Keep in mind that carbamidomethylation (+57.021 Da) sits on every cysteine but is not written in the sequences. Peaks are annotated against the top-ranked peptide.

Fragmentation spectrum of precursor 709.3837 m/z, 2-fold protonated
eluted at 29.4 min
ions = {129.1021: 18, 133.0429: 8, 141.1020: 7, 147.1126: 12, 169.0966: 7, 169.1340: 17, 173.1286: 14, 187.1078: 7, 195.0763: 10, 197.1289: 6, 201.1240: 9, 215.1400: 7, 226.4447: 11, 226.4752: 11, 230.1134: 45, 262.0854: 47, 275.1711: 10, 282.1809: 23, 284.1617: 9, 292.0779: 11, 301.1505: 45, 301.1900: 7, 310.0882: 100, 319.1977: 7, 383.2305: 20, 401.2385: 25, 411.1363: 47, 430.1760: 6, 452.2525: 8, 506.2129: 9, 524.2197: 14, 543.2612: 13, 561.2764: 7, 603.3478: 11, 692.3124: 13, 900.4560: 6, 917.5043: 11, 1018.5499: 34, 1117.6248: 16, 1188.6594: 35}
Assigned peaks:
- 147.1126: y1
- 275.1711: y3
- 603.3478: y7
- 917.5043: y10
- 1018.5499: y11
- 1117.6248: y12
- 1188.6594: y13
- 230.1134: b2
- 301.1505: b3
- 129.1021: y1-H2O
- 187.1078: y2-NH3
Sequences that fit:
- TQAVTSNLSGALAGK (0.99)
Modifications: none | Molecular formula: C59H104N18O22 | Theoretical neutral mass: 1416.7573 Da | Cleavages seen: 7 of 14

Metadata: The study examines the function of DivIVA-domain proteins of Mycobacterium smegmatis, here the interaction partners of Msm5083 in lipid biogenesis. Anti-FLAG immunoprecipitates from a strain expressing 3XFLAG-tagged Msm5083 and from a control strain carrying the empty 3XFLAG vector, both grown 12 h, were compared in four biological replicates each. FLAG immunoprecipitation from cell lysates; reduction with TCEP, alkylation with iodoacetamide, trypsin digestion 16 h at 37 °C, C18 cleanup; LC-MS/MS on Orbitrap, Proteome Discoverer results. The sample: organism: Mycobacterium smegmatis; material: cell lysate immunoprecipitate; treatment: anti-FLAG pull-down; time: 12 h growth. The proteins underwent trypsin digestion. The measurements used orbitrap as the mass spectrometer and HCD for fragmentation.